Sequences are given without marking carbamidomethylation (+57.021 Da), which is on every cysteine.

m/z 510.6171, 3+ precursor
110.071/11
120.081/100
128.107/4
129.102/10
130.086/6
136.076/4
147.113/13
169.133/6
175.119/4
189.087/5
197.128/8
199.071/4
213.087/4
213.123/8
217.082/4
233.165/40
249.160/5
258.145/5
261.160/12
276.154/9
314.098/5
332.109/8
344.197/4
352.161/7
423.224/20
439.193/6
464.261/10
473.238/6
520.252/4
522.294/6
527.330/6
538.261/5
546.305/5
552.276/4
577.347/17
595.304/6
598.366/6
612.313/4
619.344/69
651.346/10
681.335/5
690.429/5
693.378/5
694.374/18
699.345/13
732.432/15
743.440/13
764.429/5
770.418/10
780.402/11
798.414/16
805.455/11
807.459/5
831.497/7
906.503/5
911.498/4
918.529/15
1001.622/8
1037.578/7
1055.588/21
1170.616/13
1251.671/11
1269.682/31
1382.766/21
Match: FLVDHSVIPVFEK
P(correct): 99%
Mods: none
Molecular formula: C74H112N16O19
Calculated monoisotopic mass: 1528.8290 Da
Precursor mass error: +0.3 ppm
Bond coverage: 12 of 12
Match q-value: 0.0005
Protein: Poly(RC)-binding protein 2-like (LOC104244844, A0A1U7Y694)
Fragment assignments:
110.071/11 H immonium
120.081/100 F immonium
128.107/4 unknown
129.102/10 y1-H2O
130.086/6 y1-NH3
136.076/4 unknown
147.113/13 y1
169.133/6 int PV-CO
175.119/4 unknown
189.087/5 unknown
197.128/8 int PV
199.071/4 unknown
213.087/4 unknown
213.123/8 unknown
217.082/4 unknown
233.165/40 a2
249.160/5 unknown
258.145/5 y2-H2O
261.160/12 b2
276.154/9 y2
314.098/5 unknown
332.109/8 unknown
344.197/4 int PVF
352.161/7 int VDH
423.224/20 y3
439.193/6 int VDHS
464.261/10 unknown
473.238/6 int PVFE
520.252/4 unknown
522.294/6 y4
527.330/6 unknown
538.261/5 unknown
546.305/5 unknown
552.276/4 unknown
577.347/17 unknown
595.304/6 unknown
598.366/6 unknown
612.313/4 b5
619.344/69 y5
651.346/10 unknown
681.335/5 b6-H2O
690.429/5 unknown
693.378/5 unknown
694.374/18 unknown
699.345/13 b6
732.432/15 y6
743.440/13 unknown
764.429/5 unknown
770.418/10 a7
780.402/11 b7-H2O
798.414/16 b7
805.455/11 unknown
807.459/5 unknown
831.497/7 y7
906.503/5 unknown
911.498/4 b8
918.529/15 y8
1001.622/8 unknown
1037.578/7 y9-H2O
1055.588/21 y9
1170.616/13 y10
1251.671/11 y11-H2O
1269.682/31 y11
1382.766/21 y12

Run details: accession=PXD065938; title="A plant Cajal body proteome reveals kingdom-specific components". Source organism: Nicotiana benthamiana. The sample: material: leaf nuclear fractions and isolated Cajal bodies; extract: fluorescence-activated sorted nuclei and particles, crosslink reversed; method: label-free, Orbitrap Exploris 480, top20 HCD; pooled peak list. Cleavage enzyme: trypsin. These are deconvoluted peaks, so an ion of higher charge, the precursor included, can appear at its 1+ m/z.